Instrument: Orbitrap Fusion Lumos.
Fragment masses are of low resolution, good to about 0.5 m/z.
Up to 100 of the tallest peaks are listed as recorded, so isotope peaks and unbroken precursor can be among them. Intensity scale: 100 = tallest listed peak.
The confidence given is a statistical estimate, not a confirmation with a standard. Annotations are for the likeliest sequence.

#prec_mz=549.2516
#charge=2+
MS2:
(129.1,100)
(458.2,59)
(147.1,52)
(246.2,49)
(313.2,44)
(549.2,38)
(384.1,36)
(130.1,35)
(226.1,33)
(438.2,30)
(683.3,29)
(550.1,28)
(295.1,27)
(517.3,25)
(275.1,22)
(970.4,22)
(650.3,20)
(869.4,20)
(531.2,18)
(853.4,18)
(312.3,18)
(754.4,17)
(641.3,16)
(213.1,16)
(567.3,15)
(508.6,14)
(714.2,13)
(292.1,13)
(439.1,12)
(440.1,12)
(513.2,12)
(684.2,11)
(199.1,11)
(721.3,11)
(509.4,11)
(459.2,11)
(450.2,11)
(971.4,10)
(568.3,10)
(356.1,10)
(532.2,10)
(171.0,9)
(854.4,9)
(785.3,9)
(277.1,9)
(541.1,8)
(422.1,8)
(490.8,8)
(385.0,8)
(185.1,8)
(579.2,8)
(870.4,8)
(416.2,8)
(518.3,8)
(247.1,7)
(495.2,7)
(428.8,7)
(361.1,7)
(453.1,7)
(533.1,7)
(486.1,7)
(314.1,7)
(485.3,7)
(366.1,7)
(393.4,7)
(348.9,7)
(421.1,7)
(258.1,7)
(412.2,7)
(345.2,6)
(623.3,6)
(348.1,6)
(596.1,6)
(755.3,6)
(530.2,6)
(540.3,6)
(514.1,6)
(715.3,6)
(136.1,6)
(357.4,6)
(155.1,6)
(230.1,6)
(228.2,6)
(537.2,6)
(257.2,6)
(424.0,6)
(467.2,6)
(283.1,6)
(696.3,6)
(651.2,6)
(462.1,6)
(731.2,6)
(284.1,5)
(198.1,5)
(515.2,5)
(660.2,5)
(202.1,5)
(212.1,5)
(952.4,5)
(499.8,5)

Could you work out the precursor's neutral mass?
1096.489 Da, calculated as (m/z − 1.00728) × 2.

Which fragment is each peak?
- y1 +K, 147.1
- y2 +K, 275.1
- y3 +Y, 438.2
- y4 +E, 567.3
- y5 +M[+15.9949], 714.2
- y6 +A, 785.3
- y7(2+) +N, 450.2
- b2 +[-17.0265]-QS, 199.1
- b3 +N, 313.2
- b4 +A, 384.1
- b5 +M[+15.9949], 531.2
- b6 +E, 660.2
- y1-H2O, 129.1
- y2-H2O, 257.2
- y5-H2O, 696.3
- b3-H2O, 295.1
- b4-H2O, 366.1
- b5-H2O, 513.2
- a2, 171.0
- a4, 356.1
- imm(Y), 136.1
- b4 M+1, 385.0
- y3 M+1, 439.1
- y5 M+1, 715.3

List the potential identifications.
[-17.0265]-QSNAM[+15.9949]EYKK (confident, 99%)

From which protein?
Calnexin (Canx, P35565), residues 509 to 517.

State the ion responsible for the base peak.
m/z 129.1 is due to y1-H2O, that is, the last residue (K), charge 1+ after loss of water.

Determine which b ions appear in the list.
b2, b3, b4, b5 and b6.